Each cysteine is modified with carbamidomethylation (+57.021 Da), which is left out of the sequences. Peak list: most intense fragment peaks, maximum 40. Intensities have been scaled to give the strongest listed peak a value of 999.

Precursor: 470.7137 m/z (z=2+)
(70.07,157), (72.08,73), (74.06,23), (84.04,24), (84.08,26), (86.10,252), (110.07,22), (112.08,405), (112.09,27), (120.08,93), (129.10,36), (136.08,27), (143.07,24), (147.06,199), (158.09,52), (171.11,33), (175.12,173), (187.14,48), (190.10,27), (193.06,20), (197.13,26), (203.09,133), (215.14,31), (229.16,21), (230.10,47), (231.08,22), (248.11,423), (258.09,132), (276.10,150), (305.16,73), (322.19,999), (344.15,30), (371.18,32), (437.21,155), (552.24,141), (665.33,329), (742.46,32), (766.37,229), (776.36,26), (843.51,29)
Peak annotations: 175.12 [y1+], 322.19 [y2+], 665.33 [y5+], 276.10 [b3+], 158.09 [y1-NH3+], 305.16 [y2-NH3+], 258.09 [b3-H2O+], 248.11 [a3+], 344.15 [internal DEV], 72.08 [imm V], 84.04 [imm E-H2O], 112.09 [imm R-NH3], 120.08 [imm F]
Peptide call: SGMDEVFR (confidence 75%) / anything else (confidence 25%)
Measured neutral mass: 939.413 Da

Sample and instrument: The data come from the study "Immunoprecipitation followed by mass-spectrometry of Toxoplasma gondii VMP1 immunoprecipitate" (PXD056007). In terms of species, the sample is from Toxoplasma gondii RH. Conditions of this sample: strain: RH TIR1; material: tachyzoites grown in human foreskin fibroblasts; genotype: VMP1 auxin-inducible degron, HA-tagged; treatment: no auxin (IAA); time: 48 h post-infection; extract: anti-HA immunoprecipitate. Proteolytic enzyme: trypsin. Mass spectrometer Q Exactive HF, fragmentation HCD.